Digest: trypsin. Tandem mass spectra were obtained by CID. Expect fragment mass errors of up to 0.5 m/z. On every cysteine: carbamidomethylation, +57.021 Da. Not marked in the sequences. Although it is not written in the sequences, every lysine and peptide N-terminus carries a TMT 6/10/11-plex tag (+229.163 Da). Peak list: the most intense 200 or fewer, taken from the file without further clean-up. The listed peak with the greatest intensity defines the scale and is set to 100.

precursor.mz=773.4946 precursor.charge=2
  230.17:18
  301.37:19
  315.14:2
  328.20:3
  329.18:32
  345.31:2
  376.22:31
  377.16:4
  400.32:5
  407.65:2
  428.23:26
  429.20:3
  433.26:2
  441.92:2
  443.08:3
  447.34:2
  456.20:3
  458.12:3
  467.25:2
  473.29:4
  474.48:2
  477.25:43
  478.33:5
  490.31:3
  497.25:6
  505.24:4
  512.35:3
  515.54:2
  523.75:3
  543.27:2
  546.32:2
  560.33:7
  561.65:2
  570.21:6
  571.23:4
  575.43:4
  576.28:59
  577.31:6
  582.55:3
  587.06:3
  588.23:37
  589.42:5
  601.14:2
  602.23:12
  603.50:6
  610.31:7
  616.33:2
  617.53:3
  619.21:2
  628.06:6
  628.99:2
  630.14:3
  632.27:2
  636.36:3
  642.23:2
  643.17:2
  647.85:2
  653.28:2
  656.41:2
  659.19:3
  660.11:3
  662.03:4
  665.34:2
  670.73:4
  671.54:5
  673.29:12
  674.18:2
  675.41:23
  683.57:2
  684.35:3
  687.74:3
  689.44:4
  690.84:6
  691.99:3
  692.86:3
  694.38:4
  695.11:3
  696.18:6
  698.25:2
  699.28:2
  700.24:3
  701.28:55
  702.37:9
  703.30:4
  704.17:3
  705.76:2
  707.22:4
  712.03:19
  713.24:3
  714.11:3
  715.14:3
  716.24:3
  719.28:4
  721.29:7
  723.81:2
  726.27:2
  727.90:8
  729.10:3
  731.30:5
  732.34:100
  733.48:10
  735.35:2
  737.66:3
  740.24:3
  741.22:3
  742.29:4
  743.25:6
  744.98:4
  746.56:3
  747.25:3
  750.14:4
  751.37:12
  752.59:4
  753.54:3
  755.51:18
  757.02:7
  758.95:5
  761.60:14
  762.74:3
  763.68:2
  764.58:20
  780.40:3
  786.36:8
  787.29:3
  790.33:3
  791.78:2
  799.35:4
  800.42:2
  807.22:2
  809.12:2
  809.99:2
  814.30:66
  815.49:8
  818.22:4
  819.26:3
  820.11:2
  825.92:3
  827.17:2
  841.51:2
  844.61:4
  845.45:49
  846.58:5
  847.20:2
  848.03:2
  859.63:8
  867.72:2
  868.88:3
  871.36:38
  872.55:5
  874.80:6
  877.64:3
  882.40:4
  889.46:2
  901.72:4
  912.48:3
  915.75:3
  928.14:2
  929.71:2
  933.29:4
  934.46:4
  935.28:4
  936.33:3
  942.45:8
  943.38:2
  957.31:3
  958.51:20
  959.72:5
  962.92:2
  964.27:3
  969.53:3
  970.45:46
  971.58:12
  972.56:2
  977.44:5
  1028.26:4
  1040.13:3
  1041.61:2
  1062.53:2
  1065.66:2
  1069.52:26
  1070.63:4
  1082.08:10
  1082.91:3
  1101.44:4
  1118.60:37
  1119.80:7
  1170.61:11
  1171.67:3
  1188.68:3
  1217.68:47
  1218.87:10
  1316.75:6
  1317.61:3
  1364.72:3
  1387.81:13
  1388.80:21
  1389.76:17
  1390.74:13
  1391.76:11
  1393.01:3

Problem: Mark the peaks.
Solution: 376.22 y1, 477.25 y2, 576.28 y3, 675.41 y4, 732.34 y5, 845.45 y6, 958.51 y7, 1118.60 y8, 1217.68 y9, 329.18 b1, 428.23 b2, 588.23 b3, 701.28 b4, 814.30 b5, 871.36 b6, 970.45 b7, 1069.52 b8, 1170.61 b9, 570.21 b3-H2O, 673.29 a4, 764.58 prec-H2O²⁺, 377.16 y1 13C, 429.20 b2 13C, 478.33 y2 13C, 577.31 y3 13C, 589.42 b3 13C, 702.37 b4 13C, 733.48 y5 13C, 815.49 b5 13C, 846.58 y6 13C, 872.55 b6 13C, 971.58 b7 13C, 1070.63 b8 13C, 1171.67 b9 13C, 1218.87 y9 13C

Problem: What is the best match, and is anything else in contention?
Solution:
* VVCLLGVVTK	99%